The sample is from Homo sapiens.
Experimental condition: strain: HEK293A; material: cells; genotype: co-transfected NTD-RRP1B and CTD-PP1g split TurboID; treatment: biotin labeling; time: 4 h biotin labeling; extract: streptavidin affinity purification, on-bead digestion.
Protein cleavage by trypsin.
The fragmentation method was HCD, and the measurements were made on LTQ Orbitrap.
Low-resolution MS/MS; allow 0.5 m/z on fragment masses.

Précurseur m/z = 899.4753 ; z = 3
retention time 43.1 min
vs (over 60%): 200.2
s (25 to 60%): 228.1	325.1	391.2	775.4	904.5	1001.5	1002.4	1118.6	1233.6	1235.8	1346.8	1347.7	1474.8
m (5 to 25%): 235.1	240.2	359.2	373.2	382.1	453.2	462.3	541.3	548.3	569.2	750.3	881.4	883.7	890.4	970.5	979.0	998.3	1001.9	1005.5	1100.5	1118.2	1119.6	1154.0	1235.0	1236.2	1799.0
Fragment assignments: {"y5": 548.3, "y7": 775.4, "y8": 904.5, "y9": 1005.5, "y10": 1118.6, "y11": 1233.6, "y12": 1346.8, "y13": 1474.8, "y16": 1799.0, "y18^2": 979.0, "y20^2": 1118.2, "y22^2": 1235.0, "b2": 228.1, "b3": 391.2, "b4": 462.3, "y10-H2O": 1100.5, "b8-NH3": 881.4, "a2": 200.2, "b3-H2O or y3-NH3": 373.2, "y18-NH3^2 or y18-H2O^2": 970.5, "b21^2 or y21^2": 1154.0, "y10 iso1": 1119.6, "y12 iso1": 1347.7}
Interpretation: NIYAFMGTPVQKLDLTENLTGSKR
Confidence: 99%
Chemical formula: C119H194N32O37S
Calculated mass: 2695.4003 Da
Backbone bonds with an ion: 13 of 23
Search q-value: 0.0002
Taxon: Homo sapiens